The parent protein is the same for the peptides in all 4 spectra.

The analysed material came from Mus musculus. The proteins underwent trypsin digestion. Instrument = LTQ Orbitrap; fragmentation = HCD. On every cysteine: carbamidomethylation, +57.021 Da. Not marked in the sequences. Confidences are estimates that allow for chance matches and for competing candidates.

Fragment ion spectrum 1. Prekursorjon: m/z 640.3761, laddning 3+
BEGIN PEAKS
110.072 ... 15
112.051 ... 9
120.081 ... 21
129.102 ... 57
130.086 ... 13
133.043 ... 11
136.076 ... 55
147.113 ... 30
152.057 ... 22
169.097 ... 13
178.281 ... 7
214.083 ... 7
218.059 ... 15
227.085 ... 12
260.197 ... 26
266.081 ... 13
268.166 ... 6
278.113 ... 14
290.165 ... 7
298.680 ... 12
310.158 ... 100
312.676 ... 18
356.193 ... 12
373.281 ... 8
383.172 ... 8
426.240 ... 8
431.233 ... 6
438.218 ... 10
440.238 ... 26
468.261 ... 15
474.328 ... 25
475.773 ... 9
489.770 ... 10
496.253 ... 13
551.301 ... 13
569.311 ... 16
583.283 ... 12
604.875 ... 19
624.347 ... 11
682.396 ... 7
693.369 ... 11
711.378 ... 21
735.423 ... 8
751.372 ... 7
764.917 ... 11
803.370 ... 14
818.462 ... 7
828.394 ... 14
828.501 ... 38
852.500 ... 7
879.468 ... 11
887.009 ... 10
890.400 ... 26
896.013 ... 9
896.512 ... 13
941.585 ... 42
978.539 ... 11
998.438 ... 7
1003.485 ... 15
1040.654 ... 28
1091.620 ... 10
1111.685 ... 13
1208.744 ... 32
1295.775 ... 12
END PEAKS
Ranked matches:
  KSLGTHSPAVLK[Biotin]TIIK: 0.90
Explained peaks: 110.07 Imm-H; 129.10 y1-H2O; 130.09 y1-NH3; 147.11 y1; 169.10 internal PA; 260.20 y2; 268.17 internal PAV; 312.68 b6^2+; 356.19 b7^2+; 373.28 y3; 431.23 b9-H2O^2+; 440.24 b9^2+; 468.26 internal LK[Biotin]; 474.33 y4; 489.77 b10^2+; 551.30 internal LK[Biotin]T-H2O; 569.31 internal LK[Biotin]T; 604.88 y9^2+; 624.35 b6; 682.40 internal LK[Biotin]TI; 693.37 b7-H2O; 711.38 b7; 735.42 internal PAVLK[Biotin]; 764.92 b13-H2O^2+; 828.50 y5; 852.50 y14^2+; 879.47 b9; 887.01 b15^2+; 896.01 y15^2+; 896.51 y15^2+ M+1; 941.59 y6; 978.54 b10; 1040.65 y7; 1091.62 b11; 1111.69 y8; 1208.74 y9; 1295.78 y10

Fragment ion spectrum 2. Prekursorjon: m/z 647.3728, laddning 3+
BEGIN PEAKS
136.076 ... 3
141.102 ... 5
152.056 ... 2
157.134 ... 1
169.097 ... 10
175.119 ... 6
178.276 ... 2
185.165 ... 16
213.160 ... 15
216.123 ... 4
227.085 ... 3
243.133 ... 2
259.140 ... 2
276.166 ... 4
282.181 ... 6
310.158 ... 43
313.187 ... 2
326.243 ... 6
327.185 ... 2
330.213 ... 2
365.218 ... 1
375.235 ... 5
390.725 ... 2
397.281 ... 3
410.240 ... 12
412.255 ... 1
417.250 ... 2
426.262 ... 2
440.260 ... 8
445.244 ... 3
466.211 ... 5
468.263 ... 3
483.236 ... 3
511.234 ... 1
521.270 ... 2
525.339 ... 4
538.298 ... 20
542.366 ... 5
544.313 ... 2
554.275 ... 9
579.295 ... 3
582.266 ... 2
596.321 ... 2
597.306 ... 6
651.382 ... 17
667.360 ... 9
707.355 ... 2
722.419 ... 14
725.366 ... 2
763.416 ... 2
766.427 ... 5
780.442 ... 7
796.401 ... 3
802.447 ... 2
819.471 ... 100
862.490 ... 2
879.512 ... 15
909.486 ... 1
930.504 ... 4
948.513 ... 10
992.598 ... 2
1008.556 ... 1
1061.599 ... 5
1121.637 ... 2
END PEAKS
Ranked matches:
  VLLAQK[Biotin]LEPAIYVTR: 0.90
Explained peaks: 136.08 Imm-Y; 141.10 internal PA-CO; 169.10 internal PA; 175.12 y1; 185.17 a2; 213.16 b2; 243.13 internal LE; 259.14 y2-NH3; 276.17 y2; 282.18 internal PAI; 313.19 internal LAQ; 326.24 b3; 375.24 y3; 397.28 b4; 410.24 y7^2+; 440.26 b6^2+; 445.24 internal PAIY; 468.26 internal K[Biotin]L; 483.24 internal QK[Biotin]; 521.27 y4-NH3; 525.34 b5; 538.30 y4; 544.31 internal PAIYV; 554.28 internal AQK[Biotin]; 579.30 internal K[Biotin]LE-H2O; 596.32 internal QK[Biotin]L; 597.31 internal K[Biotin]LE; 651.38 y5; 667.36 internal LAQK[Biotin]; 722.42 y6; 725.37 internal QK[Biotin]LE; 763.42 y11-H2O^2+; 802.45 y7-NH3; 819.47 y7; 862.49 b6-NH3; 879.51 b6; 930.50 y8-H2O; 948.51 y8; 992.60 b7; 1061.60 y9; 1121.64 b8

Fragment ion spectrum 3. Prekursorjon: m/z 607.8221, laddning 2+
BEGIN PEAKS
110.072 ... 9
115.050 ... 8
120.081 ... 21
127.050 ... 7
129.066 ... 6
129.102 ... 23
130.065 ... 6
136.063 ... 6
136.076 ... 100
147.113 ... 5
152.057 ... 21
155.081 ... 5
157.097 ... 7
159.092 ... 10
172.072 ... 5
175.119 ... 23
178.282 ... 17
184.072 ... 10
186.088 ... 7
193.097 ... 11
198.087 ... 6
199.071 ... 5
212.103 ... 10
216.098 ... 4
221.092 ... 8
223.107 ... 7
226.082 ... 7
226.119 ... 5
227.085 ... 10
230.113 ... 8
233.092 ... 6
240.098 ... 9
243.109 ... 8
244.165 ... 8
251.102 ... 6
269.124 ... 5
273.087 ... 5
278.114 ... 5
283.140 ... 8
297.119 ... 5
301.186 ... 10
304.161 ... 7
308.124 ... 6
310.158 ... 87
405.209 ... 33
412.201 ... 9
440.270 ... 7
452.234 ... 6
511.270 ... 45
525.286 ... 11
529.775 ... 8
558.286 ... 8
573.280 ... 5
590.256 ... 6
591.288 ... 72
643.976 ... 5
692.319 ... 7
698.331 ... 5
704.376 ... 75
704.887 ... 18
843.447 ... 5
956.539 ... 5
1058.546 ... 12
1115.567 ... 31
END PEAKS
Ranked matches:
  VGK[Biotin]IWTER: 0.90
Explained peaks: 129.10 a2; 157.10 b2; 159.09 Imm-W; 175.12 y1; 304.16 y2; 405.21 y3; 511.27 b3; 525.29 internal GK[Biotin]I; 529.78 y6^2+; 558.29 y7^2+; 573.28 y4-H2O; 591.29 y4; 704.38 y5; 1058.55 y6; 1115.57 y7

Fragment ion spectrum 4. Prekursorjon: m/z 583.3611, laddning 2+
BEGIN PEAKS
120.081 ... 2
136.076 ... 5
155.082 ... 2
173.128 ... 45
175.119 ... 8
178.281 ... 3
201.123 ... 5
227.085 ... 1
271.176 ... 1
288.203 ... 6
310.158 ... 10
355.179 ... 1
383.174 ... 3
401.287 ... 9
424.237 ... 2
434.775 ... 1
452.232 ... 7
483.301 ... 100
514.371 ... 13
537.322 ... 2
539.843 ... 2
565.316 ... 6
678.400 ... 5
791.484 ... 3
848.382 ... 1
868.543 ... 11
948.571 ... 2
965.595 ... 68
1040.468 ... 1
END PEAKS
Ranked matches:
  SLPK[Biotin]IILR: 0.90
Explained peaks: 173.13 a2; 175.12 y1; 201.12 b2; 271.18 y2-NH3; 288.20 y2; 401.29 y3; 424.24 internal PK[Biotin]-CO; 434.78 y5^2+; 452.23 internal PK[Biotin]; 483.30 y6^2+; 514.37 y4; 539.84 y7^2+; 565.32 internal LPK[Biotin]; 678.40 internal LPK[Biotin]I; 791.48 internal PK[Biotin]IIL; 868.54 y5; 948.57 y6-NH3; 965.60 y6

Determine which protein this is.
Proliferation marker protein Ki-67 (Mki67, E9PVX6).